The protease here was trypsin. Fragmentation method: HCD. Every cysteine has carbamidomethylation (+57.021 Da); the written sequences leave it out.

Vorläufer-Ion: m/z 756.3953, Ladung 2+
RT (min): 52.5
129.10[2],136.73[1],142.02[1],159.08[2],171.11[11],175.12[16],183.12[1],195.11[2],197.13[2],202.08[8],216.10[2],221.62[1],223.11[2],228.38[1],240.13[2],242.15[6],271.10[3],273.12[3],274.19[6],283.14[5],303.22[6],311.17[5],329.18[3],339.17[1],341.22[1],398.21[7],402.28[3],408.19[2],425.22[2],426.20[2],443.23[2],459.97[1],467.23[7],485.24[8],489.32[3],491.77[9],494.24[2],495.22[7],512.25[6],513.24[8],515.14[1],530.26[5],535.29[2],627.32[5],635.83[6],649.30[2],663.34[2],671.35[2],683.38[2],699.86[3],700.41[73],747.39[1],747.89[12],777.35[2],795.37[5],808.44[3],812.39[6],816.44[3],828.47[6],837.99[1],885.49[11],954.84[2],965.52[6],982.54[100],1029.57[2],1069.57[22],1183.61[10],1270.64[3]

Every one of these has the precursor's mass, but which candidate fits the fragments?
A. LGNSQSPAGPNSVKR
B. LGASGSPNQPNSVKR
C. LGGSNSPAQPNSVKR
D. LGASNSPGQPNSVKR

D, peptide LGASNSPGQPNSVKR.

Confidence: 99%
Peak annotations:
175.12,y1+ +R
303.22,y2+ +K
402.28,y3+ +V
489.32,y4+ +S
700.41,y6+ +PN
828.47,y7+ +Q
885.49,y8+ +G
982.54,y9+ +P
491.77,y9++
1069.57,y10+ +S
535.29,y10++
1183.61,y11+ +N
1270.64,y12+ +S
635.83,y12++
671.35,y13++ +A
699.86,y14++ +G
171.11,b2+ +LG
242.15,b3+ +A
329.18,b4+ +S
443.23,b5+ +N
530.26,b6+ +S
627.32,b7+ +P
812.39,b9+ +GQ
683.38,y6-NH3+
965.52,y9-NH3+
311.17,b4-H2O+
425.22,b5-H2O+
426.20,b5-NH3+
512.25,b6-H2O+
513.24,b6-NH3+
795.37,b9-NH3+
747.39,prec-H2O++
747.89,prec-NH3++
159.08,internal AS
202.08,internal SN
216.10,internal GAS
273.12,internal ASN
283.14,internal PGQ
398.21,internal PNSV
494.24,internal PGQPN